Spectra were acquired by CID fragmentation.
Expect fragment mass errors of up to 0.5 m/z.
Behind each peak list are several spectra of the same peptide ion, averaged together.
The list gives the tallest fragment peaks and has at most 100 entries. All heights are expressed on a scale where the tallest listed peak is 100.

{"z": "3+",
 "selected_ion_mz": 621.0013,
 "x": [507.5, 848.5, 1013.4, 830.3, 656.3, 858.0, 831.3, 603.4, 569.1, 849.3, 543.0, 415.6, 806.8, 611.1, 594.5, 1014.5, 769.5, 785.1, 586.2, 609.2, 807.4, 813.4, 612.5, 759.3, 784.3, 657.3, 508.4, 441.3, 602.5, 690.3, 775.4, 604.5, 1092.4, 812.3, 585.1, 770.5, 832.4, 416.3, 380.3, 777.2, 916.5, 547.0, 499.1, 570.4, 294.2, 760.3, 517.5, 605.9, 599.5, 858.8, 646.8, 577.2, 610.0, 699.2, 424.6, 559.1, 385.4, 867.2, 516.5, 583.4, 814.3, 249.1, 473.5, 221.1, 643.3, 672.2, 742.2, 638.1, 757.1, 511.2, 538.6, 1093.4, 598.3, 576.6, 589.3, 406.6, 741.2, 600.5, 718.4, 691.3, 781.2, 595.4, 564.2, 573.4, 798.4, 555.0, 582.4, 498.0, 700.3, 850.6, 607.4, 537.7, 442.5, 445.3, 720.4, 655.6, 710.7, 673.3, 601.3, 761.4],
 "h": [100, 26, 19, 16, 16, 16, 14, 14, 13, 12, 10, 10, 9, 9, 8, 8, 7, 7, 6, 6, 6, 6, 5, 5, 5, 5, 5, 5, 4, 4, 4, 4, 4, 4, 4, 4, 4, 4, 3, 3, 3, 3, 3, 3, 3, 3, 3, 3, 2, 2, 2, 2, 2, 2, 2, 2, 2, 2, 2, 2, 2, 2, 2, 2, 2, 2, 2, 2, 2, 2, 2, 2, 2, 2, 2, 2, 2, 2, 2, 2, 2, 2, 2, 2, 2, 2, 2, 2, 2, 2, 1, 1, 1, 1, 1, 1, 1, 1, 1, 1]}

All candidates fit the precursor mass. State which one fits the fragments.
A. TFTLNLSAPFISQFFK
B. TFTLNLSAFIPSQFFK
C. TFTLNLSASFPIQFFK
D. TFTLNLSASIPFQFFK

Answer: A
Matched b and y ions per candidate: 21 for A, 17 for B, 16 for C and 17 for D.

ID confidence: 0.99
Explained peaks: [(294.2, "y2"), (415.6, "b8-H2O²⁺"), (441.3, "y3"), (507.5, "y8²⁺"), (543.0, "y9²⁺"), (569.1, "y4"), (577.2, "b5"), (594.5, "b11-H2O²⁺"), (603.4, "b11²⁺"), (646.8, "b12²⁺"), (656.3, "y5"), (657.3, "y5+i"), (690.3, "b6"), (691.3, "b6+i"), (769.5, "y6"), (770.5, "y6+i"), (806.8, "y14²⁺"), (830.3, "b8-H2O"), (848.5, "b8"), (858.0, "b15²⁺"), (916.5, "y7"), (1013.4, "y8"), (1014.5, "y8+i"), (1092.4, "b10"), (1093.4, "b10+i")]